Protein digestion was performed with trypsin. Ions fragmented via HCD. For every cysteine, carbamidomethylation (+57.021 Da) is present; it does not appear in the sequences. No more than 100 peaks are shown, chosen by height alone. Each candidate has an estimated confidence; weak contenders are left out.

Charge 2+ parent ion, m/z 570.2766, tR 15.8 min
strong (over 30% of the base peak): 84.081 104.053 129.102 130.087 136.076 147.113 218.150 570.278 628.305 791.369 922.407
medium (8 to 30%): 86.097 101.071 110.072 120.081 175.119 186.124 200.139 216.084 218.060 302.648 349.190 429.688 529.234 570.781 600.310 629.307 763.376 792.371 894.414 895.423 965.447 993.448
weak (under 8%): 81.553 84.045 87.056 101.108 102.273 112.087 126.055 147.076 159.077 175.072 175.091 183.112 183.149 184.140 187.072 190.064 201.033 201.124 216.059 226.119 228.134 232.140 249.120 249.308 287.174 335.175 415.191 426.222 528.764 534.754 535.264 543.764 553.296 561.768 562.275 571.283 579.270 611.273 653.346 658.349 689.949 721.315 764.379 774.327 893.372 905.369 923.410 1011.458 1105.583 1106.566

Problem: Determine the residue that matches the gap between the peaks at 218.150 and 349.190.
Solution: Spacing 131.040 -> methionine (M), residue mass 131.040.

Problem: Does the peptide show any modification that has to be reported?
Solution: No.

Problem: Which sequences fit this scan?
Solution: REENVYMAK, fairly confident

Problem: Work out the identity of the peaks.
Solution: 129.102 y1-H2O | 136.076 imm Y | 628.305 b5 | 791.369 b6 | 84.081 imm K-NH3 | 147.113 y1 | 570.278 parent(2+) | 218.150 y2 | 130.087 y1-NH3 | 104.053 imm M | 922.407 b7 | 529.234 b4 | 894.414 a7 | 570.781 parent(2+) 13C | 965.447 y8-H2O | 763.376 a6 | 349.190 y3 | 600.310 a5 | 993.448 b8 | 792.371 b6 13C | 895.423 a7 13C | 629.307 b5 13C | 200.139 y2-H2O | 201.124 y2-NH3 | 84.045 imm E-H2O | 923.410 b7 13C | 571.283 parent(2+) 13C2 | 101.108 imm K | 764.379 a6 13C | 561.768 parent-NH3(2+) | 87.056 imm N | 611.273 b5-NH3 | 415.191 b3 | 112.087 imm R-NH3

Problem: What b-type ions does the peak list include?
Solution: b3, b4, b5, b6, b7 and b8.

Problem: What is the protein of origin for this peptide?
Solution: 14-3-3 protein (EmuJ_001192500, A0A068Y0R4), residues 7 to 15.

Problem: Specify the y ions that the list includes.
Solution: y1, y2 and y3.

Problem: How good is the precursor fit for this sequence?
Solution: Calculation gives m/z 570.2793, hence an error of -4.8 ppm.